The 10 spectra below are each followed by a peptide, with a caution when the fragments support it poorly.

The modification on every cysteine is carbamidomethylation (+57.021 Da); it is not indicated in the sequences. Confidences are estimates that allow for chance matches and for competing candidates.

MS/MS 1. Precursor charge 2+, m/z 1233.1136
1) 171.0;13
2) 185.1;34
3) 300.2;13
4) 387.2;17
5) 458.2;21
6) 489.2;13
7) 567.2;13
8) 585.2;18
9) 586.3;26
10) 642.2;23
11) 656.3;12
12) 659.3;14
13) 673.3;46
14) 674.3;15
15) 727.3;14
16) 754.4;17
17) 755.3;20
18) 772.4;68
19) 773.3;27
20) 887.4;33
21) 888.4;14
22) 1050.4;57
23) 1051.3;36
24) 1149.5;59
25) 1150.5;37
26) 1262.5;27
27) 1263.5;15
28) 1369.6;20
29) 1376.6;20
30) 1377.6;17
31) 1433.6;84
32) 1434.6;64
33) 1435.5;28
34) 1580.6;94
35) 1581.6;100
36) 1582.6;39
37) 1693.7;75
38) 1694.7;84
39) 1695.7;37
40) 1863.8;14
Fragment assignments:
y1 +R[+10.0083]: 185.1
y2 +D: 300.2
y3 +S: 387.2
y4 +A: 458.2
y6 +GA: 586.3
y7 +S: 673.3
y9 +DV: 887.4
y10 +Y: 1050.4
y11 +V: 1149.5
y12 +I: 1262.5
y13 +N: 1376.6
y14 +G: 1433.6
y15 +F: 1580.6
y16 +I: 1693.7
y18 +GI: 1863.8
b2 +VA: 171.0
b7: 659.3
y7-NH3: 656.3
b6-NH3: 585.2
b7-NH3: 642.2
b8-H2O or y8-H2O: 754.4
b8-NH3 or y8-NH3: 755.3
y8 or b8: 772.4
y7 iso1: 674.3
y9 iso1: 888.4
y10 iso1: 1051.3
y11 iso1: 1150.5
y12 iso1: 1263.5
y13 iso1: 1377.6
y14 iso1: 1434.6
y15 iso1: 1581.6
y16 iso1: 1694.7
Best candidate: VASTENGIIFGNIVYDVSGAASDR[+10.0083] (99%)
Calculated mass: 2464.2110 Da | From protein: Coatomer subunit beta (COPB1, P53618) | Location: 791-814

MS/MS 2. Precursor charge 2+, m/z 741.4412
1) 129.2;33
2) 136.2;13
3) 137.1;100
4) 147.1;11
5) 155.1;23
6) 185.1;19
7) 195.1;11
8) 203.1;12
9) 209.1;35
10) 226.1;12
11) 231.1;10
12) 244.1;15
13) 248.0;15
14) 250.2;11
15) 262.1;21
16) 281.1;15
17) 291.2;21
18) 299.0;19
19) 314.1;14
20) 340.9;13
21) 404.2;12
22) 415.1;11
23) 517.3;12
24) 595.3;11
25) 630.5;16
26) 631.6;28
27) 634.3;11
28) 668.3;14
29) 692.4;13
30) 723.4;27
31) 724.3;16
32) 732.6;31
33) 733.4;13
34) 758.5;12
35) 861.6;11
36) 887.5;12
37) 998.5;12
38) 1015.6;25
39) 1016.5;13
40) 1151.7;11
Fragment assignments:
y1 +K[+8.0142]: 155.1
y2 +K[+8.0142]: 291.2
y3 +L: 404.2
y4 +L: 517.3
y5 +L: 630.5
y6 +Q: 758.5
y7 +E: 887.5
y8 +Q: 1015.6
y9 +K[+8.0142]: 1151.7
b2 +SD: 203.1
b5 +QK[+8.0142]Q: 595.3
y1-H2O: 137.1
y8-NH3: 998.5
b2-H2O: 185.1
b3-NH3: 314.1
prec-H2O++: 732.6
y8 iso1: 1016.5
Best candidate: SDQK[+8.0142]QEQLLLK[+8.0142]K[+8.0142] (99%)
Calculated mass: 1480.8675 Da | From protein: Signal transducer and activator of transcription 1-alpha/beta (STAT1, P42224) | Location: 190-201

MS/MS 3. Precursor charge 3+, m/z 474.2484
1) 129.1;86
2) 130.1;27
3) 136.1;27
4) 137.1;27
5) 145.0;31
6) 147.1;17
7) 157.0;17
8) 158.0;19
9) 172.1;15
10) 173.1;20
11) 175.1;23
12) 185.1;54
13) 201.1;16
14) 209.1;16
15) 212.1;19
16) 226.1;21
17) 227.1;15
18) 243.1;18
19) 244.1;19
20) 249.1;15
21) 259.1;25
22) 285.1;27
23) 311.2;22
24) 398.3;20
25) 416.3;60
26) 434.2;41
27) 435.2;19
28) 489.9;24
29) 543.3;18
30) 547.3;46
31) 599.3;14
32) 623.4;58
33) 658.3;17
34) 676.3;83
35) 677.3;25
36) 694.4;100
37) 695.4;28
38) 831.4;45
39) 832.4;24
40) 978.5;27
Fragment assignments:
y1 +R[+10.0083]: 185.1
y3 +LH: 435.2
y5 +ST: 623.4
y6 +A: 694.4
y7 +H: 831.4
y7++: 416.3
y8 +F: 978.5
y8++: 489.9
b2 +SG: 145.0
b3 +N: 259.1
y12-H2O++: 658.3
b9-H2O++: 434.2
y6 iso1: 695.4
y7 iso1: 832.4
Best candidate: SGNALFHASTLHR[+10.0083] (99%)
Calculated mass: 1419.7247 Da | From protein: Eukaryotic translation initiation factor 3 subunit A (EIF3A, Q14152) | Location: 286-298

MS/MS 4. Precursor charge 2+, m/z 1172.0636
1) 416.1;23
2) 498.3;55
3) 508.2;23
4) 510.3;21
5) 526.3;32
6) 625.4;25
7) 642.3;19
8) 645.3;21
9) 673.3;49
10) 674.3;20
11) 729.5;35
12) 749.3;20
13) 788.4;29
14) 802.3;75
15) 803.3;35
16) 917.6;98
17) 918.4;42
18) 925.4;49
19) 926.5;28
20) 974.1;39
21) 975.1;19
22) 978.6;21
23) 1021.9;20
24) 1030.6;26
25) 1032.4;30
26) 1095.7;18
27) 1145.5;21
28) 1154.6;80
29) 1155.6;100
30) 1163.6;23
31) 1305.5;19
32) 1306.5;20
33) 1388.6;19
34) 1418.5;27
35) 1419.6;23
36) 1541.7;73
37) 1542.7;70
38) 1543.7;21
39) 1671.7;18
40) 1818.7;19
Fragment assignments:
y4: 510.3
y5 +D: 625.4
y6 +Y: 788.4
y7 +H: 925.4
y12: 1541.7
b5: 526.3
b6 +F: 673.3
b7 +E: 802.3
b11: 1305.5
b12 +I: 1418.5
b15++ +HYD: 917.6
b16++ +L: 974.1
b17++ +L: 1030.6
b5-H2O: 508.2
a6: 645.3
a5 or b9-H2O++: 498.3
b6 iso1: 674.3
b7 iso1: 803.3
y7 iso1: 926.5
b11 iso1: 1306.5
b12 iso1: 1419.6
y12 iso1: 1542.7
Best candidate: VAMSHFEPNEYIHYDLLEK[+8.0142] (99%)
Calculated mass: 2342.1133 Da | From protein: Aconitate hydratase, mitochondrial (ACO2, Q99798) | Location: 32-50

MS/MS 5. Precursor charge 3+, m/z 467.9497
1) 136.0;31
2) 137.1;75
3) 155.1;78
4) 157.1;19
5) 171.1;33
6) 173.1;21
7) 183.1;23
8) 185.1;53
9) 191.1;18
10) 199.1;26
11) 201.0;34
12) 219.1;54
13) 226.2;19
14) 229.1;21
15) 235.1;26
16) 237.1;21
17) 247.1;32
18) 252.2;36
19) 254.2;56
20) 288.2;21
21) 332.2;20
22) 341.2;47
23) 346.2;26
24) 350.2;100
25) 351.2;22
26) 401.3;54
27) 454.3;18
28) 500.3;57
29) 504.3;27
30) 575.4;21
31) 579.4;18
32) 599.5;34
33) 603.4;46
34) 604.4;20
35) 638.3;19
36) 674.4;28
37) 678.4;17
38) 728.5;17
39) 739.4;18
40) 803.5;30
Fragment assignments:
y1 +K[+8.0142]: 155.1
y2 +V: 254.2
y3 +F: 401.3
y4 +V: 500.3
y5 +V: 599.5
y6 +E: 728.5
b3 +LVH: 350.2
b5 +PG: 504.3
b6 +V: 603.4
b7 +A: 674.4
b8 +E: 803.5
y1-H2O: 137.1
y2-NH3: 237.1
b3-H2O: 332.2
a2: 185.1
b3 iso1: 351.2
b6 iso1: 604.4
Best candidate: LVHPGVAEVVFVK[+8.0142] (99%)
Calculated mass: 1400.8271 Da | From protein: Polymerase delta-interacting protein 3 (POLDIP3, Q9BY77) | Location: 311-323

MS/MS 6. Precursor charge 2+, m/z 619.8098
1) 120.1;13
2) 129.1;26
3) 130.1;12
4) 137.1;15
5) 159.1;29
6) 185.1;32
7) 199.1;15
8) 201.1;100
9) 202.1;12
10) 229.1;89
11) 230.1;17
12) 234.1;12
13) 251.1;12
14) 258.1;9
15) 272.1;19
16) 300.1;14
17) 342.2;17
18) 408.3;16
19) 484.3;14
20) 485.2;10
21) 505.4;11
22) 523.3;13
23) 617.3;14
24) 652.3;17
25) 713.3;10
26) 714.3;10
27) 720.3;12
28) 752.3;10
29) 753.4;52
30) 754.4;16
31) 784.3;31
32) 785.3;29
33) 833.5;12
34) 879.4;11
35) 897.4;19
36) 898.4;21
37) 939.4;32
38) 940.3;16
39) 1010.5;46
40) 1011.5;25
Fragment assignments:
y1 +R[+10.0083]: 185.1
y3 +SK[+8.0142]: 408.3
y4 +D: 523.3
y5 +E: 652.3
y6 +T: 753.4
y7 +W: 939.4
y8 +A: 1010.5
b2 +DI: 229.1
b3 +A: 300.1
a2: 201.1
a3: 272.1
imm W: 159.1
y6 iso1: 754.4
y7 iso1: 940.3
y8 iso1: 1011.5
Best candidate: DIAWTEDSK[+8.0142]R[+10.0083] (99%)
Calculated mass: 1237.6058 Da | From protein: WD repeat-containing protein 1 (WDR1, O75083) | Location: 107-116

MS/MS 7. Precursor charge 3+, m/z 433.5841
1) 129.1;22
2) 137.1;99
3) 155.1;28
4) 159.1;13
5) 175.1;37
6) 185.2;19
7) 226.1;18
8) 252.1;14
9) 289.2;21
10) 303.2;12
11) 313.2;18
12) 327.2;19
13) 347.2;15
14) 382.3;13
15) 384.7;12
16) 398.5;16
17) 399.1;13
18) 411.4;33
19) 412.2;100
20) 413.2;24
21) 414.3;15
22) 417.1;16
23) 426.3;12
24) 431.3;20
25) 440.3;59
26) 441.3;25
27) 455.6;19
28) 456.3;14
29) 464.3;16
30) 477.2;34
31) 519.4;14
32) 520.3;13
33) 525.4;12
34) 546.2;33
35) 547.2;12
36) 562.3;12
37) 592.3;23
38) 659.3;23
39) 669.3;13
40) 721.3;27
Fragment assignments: -
Best candidate: none found

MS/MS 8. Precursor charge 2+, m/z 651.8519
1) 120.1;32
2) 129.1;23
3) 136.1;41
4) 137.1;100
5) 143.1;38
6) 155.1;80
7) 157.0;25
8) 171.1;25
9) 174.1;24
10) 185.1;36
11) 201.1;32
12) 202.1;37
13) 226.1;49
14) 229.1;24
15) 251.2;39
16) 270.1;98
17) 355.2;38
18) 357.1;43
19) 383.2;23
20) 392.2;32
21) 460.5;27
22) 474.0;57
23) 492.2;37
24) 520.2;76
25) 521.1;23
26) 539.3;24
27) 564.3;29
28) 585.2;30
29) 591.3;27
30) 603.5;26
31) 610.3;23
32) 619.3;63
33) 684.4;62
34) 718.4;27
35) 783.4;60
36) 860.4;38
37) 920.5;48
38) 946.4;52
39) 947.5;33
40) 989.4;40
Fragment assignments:
y2 +AK[+8.0142]: 226.1
y3 +M: 357.1
y5 +LD: 585.2
y6 +V: 684.4
y7 +V: 783.4
y7++: 392.2
y8 +H: 920.5
y8++: 460.5
y11++ +GDL: 603.5
b3 +PGD: 270.1
b4 +L: 383.2
b5 +H: 520.2
b6 +V: 619.3
b7 +V: 718.4
b9 +LD: 946.4
b10++ +M: 539.3
a4: 355.2
a5: 492.2
a6: 591.3
y1-H2O or b2-H2O: 137.1
y1 or b2: 155.1
b5 iso1: 521.1
b9 iso1: 947.5
Best candidate: PGDLHVVLDMAK[+8.0142] (99%)
Calculated mass: 1301.6893 Da | From protein: Pre-rRNA-processing protein TSR1 homolog (TSR1, Q2NL82) | Location: 140-151

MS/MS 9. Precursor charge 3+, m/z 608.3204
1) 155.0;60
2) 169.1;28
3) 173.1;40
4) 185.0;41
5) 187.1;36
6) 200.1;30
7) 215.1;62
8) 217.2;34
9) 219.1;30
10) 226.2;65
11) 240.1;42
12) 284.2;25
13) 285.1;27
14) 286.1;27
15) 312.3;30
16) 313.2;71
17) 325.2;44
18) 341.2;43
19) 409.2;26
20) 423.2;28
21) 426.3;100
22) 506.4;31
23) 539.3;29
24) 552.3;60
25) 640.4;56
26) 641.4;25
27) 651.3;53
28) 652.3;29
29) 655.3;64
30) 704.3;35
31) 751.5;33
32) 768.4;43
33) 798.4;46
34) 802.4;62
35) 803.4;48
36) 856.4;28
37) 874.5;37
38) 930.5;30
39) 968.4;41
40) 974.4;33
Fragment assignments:
y1 +K[+8.0142]: 155.0
y2 +A: 226.2
y4 +SI: 426.3
y5 +I: 539.3
y6 +T: 640.4
y7 +Q: 768.4
b2 +TA: 173.1
b3 +I: 286.1
b4 +H: 423.2
b5 +E: 552.3
b6 +V: 651.3
b7 +M[+15.9949]: 798.4
y4-NH3: 409.2
y6 iso1: 641.4
b6 iso1: 652.3
Best candidate: TAIHEVM[+15.9949]EQQTISIAK[+8.0142] (99%)
Calculated mass: 1821.9386 Da | From protein: DNA replication licensing factor MCM7 (MCM7, P33993) | Location: 456-471

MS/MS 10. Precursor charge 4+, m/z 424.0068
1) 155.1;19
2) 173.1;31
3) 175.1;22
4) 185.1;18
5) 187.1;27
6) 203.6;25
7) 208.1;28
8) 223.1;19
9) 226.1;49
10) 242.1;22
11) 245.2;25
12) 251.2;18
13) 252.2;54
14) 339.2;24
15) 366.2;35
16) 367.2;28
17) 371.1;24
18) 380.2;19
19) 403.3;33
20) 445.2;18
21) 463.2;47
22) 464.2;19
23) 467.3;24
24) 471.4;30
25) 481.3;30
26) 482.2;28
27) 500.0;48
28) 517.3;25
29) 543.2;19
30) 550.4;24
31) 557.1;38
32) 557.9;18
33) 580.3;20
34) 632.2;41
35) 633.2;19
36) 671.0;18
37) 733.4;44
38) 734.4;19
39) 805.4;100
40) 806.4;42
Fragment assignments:
y1 +K[+8.0142]: 155.1
y2 +P: 252.2
y3 +N: 366.2
y4 +T: 467.3
y5 +I: 580.3
y7 +PQ: 805.4
y7++: 403.3
y8++ +K[+8.0142]: 471.4
y10++ +SA: 550.4
b2 +K[+8.0142]A: 208.1
b4 +TA: 380.2
b5 +T: 481.3
b9++: 445.2
b11++ +PQ: 557.1
b5-H2O: 463.2
b5-H2O iso1: 464.2
y7 iso1: 806.4
Best candidate: K[+8.0142]ATATISAK[+8.0142]PQITNPK[+8.0142] (99%)
Calculated mass: 1691.9996 Da | From protein: WW domain-binding protein 11 (WBP11, Q9Y2W2) | Location: 557-572

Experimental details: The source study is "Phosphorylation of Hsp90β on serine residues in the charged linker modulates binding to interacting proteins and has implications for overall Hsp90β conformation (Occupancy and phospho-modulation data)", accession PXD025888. The biological source of the sample is Homo sapiens. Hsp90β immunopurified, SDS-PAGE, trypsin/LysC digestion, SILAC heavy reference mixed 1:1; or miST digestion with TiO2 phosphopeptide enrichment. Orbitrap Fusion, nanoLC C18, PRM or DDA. The spectra were recorded on Orbitrap Fusion. The fragment scans are low resolution (about ±0.5 m/z).